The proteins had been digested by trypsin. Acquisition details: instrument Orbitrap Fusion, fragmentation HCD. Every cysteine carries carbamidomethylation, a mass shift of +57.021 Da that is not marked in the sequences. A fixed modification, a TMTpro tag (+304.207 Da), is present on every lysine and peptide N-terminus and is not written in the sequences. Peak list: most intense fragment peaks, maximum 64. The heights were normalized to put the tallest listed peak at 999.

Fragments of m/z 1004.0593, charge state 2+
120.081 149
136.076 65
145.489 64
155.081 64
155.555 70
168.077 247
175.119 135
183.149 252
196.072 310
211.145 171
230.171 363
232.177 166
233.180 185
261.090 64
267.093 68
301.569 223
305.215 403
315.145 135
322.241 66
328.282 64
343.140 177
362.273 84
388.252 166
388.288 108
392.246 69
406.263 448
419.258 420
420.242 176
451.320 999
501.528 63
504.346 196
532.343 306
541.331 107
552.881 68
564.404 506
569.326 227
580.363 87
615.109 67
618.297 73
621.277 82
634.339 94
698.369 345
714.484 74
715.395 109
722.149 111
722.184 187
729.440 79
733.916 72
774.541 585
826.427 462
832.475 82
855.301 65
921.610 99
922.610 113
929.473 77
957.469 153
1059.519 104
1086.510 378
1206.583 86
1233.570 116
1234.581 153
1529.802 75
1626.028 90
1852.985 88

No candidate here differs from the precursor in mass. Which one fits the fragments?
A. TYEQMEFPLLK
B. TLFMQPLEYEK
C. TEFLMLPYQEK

A, that is, TYEQMEFPLLK. Counting the matched b and y ions gives 11 for A, 3 for B and 3 for C.

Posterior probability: 0.99
Labelled peaks:
451.320: y1
564.404: y2
774.541: y4
921.610: y5
406.263: b1
569.326: b2
698.369: b3
826.427: b4
957.469: b5
1086.510: b6
1233.570: b7
541.331: a2
929.473: a5
183.149: int PL-CO
211.145: int PL
261.090: int ME
120.081: imm(F)
136.076: imm(Y)
305.215: tag ion
922.610: y5 isotope
1234.581: b7 isotope